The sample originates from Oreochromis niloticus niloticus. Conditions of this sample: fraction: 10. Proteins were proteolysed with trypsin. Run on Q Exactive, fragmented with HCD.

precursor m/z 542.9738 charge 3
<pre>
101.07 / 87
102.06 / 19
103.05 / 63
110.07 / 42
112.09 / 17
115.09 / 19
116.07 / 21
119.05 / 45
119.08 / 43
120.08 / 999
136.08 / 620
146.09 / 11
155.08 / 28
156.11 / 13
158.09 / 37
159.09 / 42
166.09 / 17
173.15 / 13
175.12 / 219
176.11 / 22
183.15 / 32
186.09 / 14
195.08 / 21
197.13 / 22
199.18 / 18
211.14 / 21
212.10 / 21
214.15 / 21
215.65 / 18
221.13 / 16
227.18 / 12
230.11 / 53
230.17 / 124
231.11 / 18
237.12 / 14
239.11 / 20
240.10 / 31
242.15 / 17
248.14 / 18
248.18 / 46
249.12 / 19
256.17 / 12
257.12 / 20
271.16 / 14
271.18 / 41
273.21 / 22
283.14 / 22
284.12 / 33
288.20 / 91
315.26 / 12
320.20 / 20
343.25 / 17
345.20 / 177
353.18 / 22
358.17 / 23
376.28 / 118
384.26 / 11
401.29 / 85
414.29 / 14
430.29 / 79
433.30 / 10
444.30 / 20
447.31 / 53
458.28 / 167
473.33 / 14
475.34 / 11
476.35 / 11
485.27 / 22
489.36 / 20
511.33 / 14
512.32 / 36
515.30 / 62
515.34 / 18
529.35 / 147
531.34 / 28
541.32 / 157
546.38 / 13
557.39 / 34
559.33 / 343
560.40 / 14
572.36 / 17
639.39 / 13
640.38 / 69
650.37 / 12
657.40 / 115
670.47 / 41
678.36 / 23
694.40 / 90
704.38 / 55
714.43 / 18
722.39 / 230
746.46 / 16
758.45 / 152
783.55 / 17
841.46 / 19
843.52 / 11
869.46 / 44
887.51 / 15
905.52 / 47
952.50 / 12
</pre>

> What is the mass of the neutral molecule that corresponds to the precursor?
1625.900 Da, where the mass equals 3 times (m/z − 1.00728).

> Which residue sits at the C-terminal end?
Arginine (R)

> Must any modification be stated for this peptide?
Yes - a TMT 6/10/11-plex tag on the N-terminus.

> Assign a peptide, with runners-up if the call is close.
* [TMT6plex]-DITYFTQQLLR [99%]

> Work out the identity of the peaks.
175.12 (y1), 288.20 (y2), 401.29 (y3), 529.35 (y4), 657.40 (y5), 758.45 (y6), 905.52 (y7), 345.20 (b1), 458.28 (b2), 559.33 (b3), 722.39 (b4), 869.46 (b5), 158.09 (y1-NH3), 271.18 (y2-NH3), 384.26 (y3-NH3), 511.33 (y4-H2O), 512.32 (y4-NH3), 640.38 (y5-NH3), 887.51 (y7-H2O), 541.32 (b3-H2O), 704.38 (b4-H2O), 952.50 (b6-H2O), 430.29 (a2), 531.34 (a3), 694.40 (a4), 841.46 (a5), 199.18 (LL-CO internal), 212.10 (TQ-H2O internal), 214.15 (QL-CO internal), 221.13 (FT-CO internal), 227.18 (LL internal), 230.11 (TQ internal), 231.11 (FT-H2O internal), 242.15 (QL internal), 249.12 (FT internal), 257.12 (QQ internal), 358.17 (TQQ internal), 101.07 (immonium Q), 112.09 (immonium R-NH3), 120.08 (immonium F), 136.08 (immonium Y), 230.17 (intact tag)

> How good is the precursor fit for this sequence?
The theoretical value, m/z 542.9733, yields a relative error of +1.0 ppm.